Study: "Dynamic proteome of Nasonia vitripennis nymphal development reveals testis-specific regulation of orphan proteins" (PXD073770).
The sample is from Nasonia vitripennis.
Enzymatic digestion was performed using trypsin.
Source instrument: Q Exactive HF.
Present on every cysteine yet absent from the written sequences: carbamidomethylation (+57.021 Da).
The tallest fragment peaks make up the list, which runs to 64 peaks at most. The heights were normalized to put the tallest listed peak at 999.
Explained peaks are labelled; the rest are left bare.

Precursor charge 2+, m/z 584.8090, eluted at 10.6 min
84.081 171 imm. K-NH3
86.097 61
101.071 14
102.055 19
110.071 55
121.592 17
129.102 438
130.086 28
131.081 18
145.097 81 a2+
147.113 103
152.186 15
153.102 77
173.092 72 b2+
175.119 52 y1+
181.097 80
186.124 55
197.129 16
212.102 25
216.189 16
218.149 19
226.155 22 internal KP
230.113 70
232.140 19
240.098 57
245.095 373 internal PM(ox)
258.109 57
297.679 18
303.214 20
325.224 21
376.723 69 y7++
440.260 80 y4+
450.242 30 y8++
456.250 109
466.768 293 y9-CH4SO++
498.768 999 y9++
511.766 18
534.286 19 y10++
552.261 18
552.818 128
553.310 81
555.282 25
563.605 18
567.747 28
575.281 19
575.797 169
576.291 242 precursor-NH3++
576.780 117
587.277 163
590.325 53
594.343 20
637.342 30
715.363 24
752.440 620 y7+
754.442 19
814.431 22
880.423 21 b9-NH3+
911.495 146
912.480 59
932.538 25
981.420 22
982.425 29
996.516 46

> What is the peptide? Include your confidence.
TAPM(ox)PSKPAPR (prob. 98%)

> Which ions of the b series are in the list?
b2.